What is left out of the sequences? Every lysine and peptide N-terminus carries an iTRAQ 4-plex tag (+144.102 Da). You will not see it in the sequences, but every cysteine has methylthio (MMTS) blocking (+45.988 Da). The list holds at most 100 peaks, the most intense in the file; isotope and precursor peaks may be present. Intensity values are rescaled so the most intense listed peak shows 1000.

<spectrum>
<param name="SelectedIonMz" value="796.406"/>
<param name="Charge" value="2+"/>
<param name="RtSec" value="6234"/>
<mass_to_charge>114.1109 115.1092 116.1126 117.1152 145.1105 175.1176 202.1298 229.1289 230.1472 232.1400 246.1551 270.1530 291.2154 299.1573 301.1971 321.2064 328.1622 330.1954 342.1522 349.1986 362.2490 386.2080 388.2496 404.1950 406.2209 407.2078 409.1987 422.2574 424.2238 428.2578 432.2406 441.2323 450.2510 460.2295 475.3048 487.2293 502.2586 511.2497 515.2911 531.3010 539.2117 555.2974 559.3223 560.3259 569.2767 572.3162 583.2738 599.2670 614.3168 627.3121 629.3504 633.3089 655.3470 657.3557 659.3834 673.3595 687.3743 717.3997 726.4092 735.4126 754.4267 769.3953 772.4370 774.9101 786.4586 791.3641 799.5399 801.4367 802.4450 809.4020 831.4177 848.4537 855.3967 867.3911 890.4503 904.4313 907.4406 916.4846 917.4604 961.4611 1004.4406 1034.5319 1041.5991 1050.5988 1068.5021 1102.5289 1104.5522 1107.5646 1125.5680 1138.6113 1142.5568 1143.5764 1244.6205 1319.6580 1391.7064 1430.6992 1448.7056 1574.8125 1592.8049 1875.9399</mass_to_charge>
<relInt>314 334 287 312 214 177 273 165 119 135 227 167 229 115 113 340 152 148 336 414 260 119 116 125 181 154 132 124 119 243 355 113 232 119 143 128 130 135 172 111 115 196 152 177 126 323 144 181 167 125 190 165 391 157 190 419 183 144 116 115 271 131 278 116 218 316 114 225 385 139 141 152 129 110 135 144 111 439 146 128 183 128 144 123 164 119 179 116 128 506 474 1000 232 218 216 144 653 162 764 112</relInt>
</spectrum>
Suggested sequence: GFTPEDLEAIEAR
Match confidence: 99%
Not ruled out: none in contention
Modifications: only the fixed ones | Molecular formula: C67[13C]3H110N17[15N]O24 | Calculated mass: 1590.8011 Da | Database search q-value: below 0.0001 | Protein match: Threonine--tRNA ligase (thrS, B5EN57) | Neutral mass: 1590.797 Da
Peak labels: 114.11: reporter ion; 115.11: reporter ion; 116.11: reporter ion; 117.12: reporter ion; 145.11: whole tag; 175.12: y1; 202.13: b1; 229.13: y2-NH3; 246.16: y2; 321.21: a2; 349.20: b2; 422.26: a3; 432.24: b3-H2O; 450.25: b3; 559.32: y5; 791.36: b6; 801.44: y7; 916.48: y8; 1104.55: b9; 1142.56: y10

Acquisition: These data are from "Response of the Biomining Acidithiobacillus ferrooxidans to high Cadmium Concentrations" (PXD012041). Organism: Acidithiobacillus ferrooxidans ATCC 53993. Sample details: strain: ATCC 53993; material: cells; itraq mix: control (114), adapted to 100 mM CdSO4 (115), 60 min shock in 75 mM CdSO4 (116). Digestion enzyme: trypsin. Mass spectrometer used: TripleTOF 5600.